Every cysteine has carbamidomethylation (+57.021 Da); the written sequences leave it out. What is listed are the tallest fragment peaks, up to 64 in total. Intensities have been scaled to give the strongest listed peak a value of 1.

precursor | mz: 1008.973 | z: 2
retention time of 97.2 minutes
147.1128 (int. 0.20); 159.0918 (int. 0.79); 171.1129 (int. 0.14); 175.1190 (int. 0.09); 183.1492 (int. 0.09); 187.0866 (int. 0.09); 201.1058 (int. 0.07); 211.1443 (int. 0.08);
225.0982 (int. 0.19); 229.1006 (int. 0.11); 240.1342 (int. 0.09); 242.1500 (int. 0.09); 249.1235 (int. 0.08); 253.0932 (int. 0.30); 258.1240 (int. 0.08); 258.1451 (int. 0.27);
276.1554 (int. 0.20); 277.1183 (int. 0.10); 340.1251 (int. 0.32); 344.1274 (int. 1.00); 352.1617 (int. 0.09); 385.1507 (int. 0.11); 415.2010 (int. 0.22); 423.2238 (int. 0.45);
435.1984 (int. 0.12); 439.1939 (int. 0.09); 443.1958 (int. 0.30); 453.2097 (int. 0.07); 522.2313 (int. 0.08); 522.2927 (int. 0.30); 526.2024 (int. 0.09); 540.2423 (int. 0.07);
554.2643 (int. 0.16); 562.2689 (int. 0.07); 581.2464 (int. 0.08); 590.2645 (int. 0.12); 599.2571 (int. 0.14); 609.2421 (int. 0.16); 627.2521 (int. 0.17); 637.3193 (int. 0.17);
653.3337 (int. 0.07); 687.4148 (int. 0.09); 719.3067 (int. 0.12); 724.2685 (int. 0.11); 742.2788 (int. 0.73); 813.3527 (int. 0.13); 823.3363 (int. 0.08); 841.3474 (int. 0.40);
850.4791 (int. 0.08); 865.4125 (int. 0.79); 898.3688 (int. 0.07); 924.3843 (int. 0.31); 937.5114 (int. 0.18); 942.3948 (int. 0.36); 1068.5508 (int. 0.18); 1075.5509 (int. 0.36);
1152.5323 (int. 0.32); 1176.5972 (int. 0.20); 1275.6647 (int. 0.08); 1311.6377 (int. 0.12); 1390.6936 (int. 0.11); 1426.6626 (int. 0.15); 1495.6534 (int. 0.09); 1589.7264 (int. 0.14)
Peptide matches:
1. DTWSHDVTPLPMDVFEK: 99%
Molecular formula: C91H133N21O29S | Bonds covered: 10 of 16 | Precursor neutral mass: 2015.931 Da
Fragment matches: PMD internal (344.1274) | imm(W) (159.0918) | y7 (865.4125) | b6 (742.2788) | y3 (423.2238) | b7 (841.3474) | y9 (1075.5509) | b8 (942.3948) | SHD internal (340.1251) | b10 (1152.5323) | b8-H2O (924.3843) | HD internal (253.0932) | y4 (522.2927) | PMDV internal (443.1958) | y2-H2O (258.1451) | y1 (147.1128) | y10 (1176.5972) | y2 (276.1554) | SH internal (225.0982) | y5 (637.3193) | b5 (627.2521) | PLPMD internal (554.2643) | b5-H2O (609.2421) | a5 (599.2571) | a7 (813.3527) | PMDVF internal (590.2645) | PMDVFE internal (719.3067) | b3-H2O (385.1507) | b6-H2O (724.2685) | y12 (1390.6936) | PM internal (229.1006) | FE internal (277.1183) | HDV internal (352.1617) | WSHD internal (526.2024) | PL-CO internal (183.1492) | SHDV internal (439.1939) | b13 (1495.6534) | FE-CO internal (249.1235) | b7-H2O (823.3363) | y11 (1275.6647) | PL internal (211.1443) | PLPMDV internal (653.3337) | PM-CO internal (201.1058) | HDVT internal (453.2097)
Probably mixed in: VAAWYDNEMSYTAQLVR/2 at m/z 1008.98, with b2 (171.1129) | y1 (175.1190) | b3 (242.1500) | y6 (687.4148) | y7 (850.4791) | y8 (937.5114) | y9 (1068.5508) | y11 (1311.6377) | y12 (1426.6626) | y13 (1589.7264)

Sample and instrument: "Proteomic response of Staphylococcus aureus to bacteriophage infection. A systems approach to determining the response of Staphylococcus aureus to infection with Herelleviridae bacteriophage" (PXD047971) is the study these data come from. The sample was sourced from Staphylococcus aureus. Experimental condition: strain: SA191REV (sequence type 239); material: cells; medium: LB. Digested with trypsin. Instrument | Q Exactive HF.